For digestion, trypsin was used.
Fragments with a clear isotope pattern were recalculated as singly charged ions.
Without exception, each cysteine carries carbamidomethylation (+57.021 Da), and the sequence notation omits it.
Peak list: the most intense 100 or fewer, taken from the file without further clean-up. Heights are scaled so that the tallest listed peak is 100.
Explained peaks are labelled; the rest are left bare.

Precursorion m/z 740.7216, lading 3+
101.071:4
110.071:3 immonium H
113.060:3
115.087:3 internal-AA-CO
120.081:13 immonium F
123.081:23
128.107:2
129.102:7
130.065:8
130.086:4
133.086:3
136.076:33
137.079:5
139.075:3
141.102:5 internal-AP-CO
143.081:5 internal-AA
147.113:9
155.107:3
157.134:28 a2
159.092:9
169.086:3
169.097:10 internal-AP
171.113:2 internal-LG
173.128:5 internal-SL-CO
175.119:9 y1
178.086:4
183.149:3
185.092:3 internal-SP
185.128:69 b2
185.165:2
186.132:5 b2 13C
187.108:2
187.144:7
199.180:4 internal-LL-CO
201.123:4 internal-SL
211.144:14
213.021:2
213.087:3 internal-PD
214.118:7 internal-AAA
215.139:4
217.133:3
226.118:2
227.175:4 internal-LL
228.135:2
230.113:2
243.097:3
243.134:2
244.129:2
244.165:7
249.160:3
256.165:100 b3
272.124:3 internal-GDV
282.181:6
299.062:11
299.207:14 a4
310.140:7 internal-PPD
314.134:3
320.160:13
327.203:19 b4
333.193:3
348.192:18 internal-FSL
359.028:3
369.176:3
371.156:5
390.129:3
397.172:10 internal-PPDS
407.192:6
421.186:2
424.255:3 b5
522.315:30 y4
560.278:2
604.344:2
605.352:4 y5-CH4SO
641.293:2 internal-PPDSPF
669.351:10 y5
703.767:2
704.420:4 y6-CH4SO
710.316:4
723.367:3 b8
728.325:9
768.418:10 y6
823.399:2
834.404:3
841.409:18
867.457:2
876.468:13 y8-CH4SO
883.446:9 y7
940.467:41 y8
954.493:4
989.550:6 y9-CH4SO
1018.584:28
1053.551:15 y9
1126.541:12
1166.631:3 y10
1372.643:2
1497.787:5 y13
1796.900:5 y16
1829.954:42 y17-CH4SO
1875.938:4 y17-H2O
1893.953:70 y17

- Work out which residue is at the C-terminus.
  Arginine (R)

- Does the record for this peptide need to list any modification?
  Yes. On the peptide: oxidation on M17.

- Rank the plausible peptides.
  LAAAPPDSPFSLLGDVM(+15.99)PHLR 99%

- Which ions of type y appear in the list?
  y1, y4, y5, y6, y7, y8, y9, y10, y13, y16 and y17.

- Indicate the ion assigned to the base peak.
  m/z 256.165 is assigned as b3, that is, the first 3 residues (LAA), charge 1+.